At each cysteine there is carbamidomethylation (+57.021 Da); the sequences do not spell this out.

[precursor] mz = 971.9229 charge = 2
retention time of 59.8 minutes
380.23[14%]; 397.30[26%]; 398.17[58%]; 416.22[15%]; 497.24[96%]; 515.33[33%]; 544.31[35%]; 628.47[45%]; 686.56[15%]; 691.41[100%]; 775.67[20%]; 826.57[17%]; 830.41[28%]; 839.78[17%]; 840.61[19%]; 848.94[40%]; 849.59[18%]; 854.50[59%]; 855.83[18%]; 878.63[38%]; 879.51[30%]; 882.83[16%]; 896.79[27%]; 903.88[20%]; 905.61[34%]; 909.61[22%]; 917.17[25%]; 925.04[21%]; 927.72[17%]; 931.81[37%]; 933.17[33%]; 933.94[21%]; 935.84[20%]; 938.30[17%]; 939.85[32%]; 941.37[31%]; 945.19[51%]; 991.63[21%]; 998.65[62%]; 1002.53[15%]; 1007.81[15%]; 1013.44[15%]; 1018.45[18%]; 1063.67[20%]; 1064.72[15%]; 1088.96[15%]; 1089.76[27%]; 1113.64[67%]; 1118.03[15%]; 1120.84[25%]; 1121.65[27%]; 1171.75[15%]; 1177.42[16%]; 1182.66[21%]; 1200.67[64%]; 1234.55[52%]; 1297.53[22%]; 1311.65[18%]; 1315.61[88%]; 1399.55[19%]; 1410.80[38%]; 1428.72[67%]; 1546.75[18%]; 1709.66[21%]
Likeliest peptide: (fo)-NTATVLDSDGSYFM(ox)YSK
Match probability: 85%
Alternatives: n/a
Mods: formylation on the N-terminus and oxidation on M14 | Monoisotopic mass: 1941.8302 Da | Explained intensity: 55% | Bond coverage: 12 of 16 | Observed mass: 1941.831 Da | Stretches of unproven order: N1-T4, S16-K17
Peak labels:
* 380.23 = y3-NH3
* 397.30 = y3
* 398.17 = b4-H2O
* 416.22 = b4
* 497.24 = b5-H2O
* 515.33 = b5
* 544.31 = y4
* 628.47 = b6
* 691.41 = y5
* 830.41 = b8
* 854.50 = y6
* 941.37 = y7
* 998.65 = y8
* 1002.53 = b10
* 1089.76 = b11
* 1113.64 = y9
* 1182.66 = y10-H2O
* 1200.67 = y10
* 1234.55 = b12-H2O
* 1297.53 = y11-H2O
* 1315.61 = y11
* 1399.55 = b13
* 1428.72 = y12
* 1546.75 = b14
* 1709.66 = b15

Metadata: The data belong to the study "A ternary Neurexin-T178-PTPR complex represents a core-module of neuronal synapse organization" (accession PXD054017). The study covers Mus musculus and Rattus norvegicus. The sample: material: brain membrane fraction; genotype: HA-CBLN1 knock-in; treatment: affinity purification with anti-HA-CBLN1; method: Orbitrap Elite, CID top10. Protease for the digest: trypsin. Fragment tolerance: 0.5 m/z.